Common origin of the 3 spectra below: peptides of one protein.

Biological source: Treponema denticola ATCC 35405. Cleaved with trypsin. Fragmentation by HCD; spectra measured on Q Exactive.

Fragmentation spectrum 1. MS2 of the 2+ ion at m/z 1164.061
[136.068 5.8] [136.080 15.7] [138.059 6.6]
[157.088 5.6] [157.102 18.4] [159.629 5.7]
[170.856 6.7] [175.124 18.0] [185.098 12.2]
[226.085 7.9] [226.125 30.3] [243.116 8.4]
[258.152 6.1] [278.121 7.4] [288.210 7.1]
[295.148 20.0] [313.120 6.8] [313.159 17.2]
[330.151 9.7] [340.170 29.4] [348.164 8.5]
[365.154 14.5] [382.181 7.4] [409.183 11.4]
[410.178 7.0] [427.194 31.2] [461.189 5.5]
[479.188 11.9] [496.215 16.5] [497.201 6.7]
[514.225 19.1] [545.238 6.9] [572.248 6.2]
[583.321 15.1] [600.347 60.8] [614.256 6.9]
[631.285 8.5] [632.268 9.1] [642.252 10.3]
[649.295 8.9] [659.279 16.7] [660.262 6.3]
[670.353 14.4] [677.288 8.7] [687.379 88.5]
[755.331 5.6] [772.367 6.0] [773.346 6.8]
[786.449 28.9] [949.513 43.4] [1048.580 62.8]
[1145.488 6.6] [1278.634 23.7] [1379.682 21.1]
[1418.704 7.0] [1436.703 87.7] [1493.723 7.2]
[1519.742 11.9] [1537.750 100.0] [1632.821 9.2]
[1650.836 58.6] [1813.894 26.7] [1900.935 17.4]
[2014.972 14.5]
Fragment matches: b4-18 (409.183) | b4 (427.194) | b5-18 (496.215) | b5-17 (497.201) | b5 (514.225) | y5-17 (583.321) | y5 (600.347) | a6 (649.295) | b6-18 (659.279) | b6-17 (660.262) | y6-17 (670.353) | b6 (677.288) | y6 (687.379) | b7-18 (772.367) | b7-17 (773.346) | y7 (786.449) | y8 (949.513) | y9 (1048.580) | y11 (1278.634) | y12 (1379.682) | y13-18 (1418.704) | y13 (1436.703) | y14-18 (1519.742) | y14 (1537.750) | y15-18 (1632.821) | y15 (1650.836) | y16 (1813.894) | y17 (1900.935) | y18 (2014.972)
Putative IDs:
- SPQNSYLTGTDDVYVSPSQIR [confident]

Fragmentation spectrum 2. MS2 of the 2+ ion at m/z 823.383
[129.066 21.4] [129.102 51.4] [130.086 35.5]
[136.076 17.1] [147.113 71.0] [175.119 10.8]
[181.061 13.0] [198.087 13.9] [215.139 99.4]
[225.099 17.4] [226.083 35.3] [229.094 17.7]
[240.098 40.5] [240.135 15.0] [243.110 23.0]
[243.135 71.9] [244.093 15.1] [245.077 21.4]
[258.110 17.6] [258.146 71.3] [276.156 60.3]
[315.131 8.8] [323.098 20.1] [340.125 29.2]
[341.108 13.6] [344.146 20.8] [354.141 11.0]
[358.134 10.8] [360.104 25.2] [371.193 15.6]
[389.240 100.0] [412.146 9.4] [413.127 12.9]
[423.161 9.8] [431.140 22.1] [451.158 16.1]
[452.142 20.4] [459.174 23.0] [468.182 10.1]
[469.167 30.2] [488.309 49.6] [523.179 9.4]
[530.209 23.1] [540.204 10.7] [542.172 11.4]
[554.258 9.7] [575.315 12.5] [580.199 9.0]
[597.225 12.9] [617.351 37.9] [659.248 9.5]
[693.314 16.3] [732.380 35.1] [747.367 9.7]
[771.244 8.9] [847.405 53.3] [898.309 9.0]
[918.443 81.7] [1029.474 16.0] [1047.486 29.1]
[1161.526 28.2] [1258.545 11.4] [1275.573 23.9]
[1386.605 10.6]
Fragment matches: y1-18 (129.102) | y1-17 (130.086) | y1 (147.113) | a2 (215.139) | int. NE-18 (226.083) | int. NN (229.094) | int. EQ-18 (240.098) | int. QN (243.110) | b2 (243.135) | int. NE (244.093) | int. DE (245.077) | int. EQ (258.110) | y2-18 (258.146) | y2 (276.156) | int. NEA (315.131) | int. NNE-18 (340.125) | int. DEV (344.146) | int. NNE (358.134) | int. DDE (360.104) | b3 (371.193) | y3 (389.240) | int. EADD (431.140) | int. DDEV (459.174) | y4 (488.309) | y5 (617.351) | y12-18^2 (693.314) | y6 (732.380) | y7 (847.405) | y8 (918.443) | y9-18 (1029.474) | y9 (1047.486) | y10 (1161.526) | y11-17 (1258.545) | y11 (1275.573) | y12-17 (1386.605)
Putative IDs:
- IEQNNEADDEVLEK [confident]

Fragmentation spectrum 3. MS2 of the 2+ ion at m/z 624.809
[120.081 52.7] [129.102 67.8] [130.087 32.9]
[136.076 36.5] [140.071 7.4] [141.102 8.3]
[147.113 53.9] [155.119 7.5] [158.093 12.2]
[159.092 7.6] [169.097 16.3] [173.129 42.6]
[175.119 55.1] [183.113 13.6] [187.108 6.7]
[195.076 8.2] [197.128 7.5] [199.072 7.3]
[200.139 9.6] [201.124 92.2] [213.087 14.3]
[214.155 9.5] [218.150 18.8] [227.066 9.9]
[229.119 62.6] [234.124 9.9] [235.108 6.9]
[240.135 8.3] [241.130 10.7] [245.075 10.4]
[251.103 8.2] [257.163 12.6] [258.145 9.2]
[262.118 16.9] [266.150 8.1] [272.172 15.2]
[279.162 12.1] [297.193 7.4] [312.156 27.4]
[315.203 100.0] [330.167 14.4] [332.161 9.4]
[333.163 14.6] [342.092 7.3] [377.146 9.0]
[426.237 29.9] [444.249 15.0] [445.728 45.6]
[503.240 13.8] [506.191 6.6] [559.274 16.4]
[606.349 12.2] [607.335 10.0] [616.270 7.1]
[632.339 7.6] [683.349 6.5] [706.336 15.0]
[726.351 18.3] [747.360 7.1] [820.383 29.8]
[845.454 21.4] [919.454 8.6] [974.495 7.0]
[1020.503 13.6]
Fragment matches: Imm-F (120.081) | y1-18 (129.102) | y1-17 (130.087) | int. PA-28 (141.102) | y1 (147.113) | int. PA (169.097) | y2-18 (200.139) | a2 (201.124) | y2 (218.150) | b2 (229.119) | int. NF-28 (234.124) | int. NF (262.118) | y3-18 (297.193) | b3-18 (312.156) | y3 (315.203) | b3 (330.167) | int. NFD (377.146) | y4-18 (426.237) | y4 (444.249) | int. NFDE (506.191) | y5 (559.274) | y6 (706.336) | y7 (820.383) | y8 (919.454) | y9 (1020.503)
Putative IDs:
- VETVNFDEPAK [confident]

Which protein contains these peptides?
Transcription termination factor Rho (rho, Q73MK5).

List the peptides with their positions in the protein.
IEQNNEADDEVLEK (57-70), SPQNSYLTGTDDVYVSPSQIR (194-214), VETVNFDEPAK (243-253).

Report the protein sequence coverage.
They cover 8% of the protein, 46 of its 548 residues.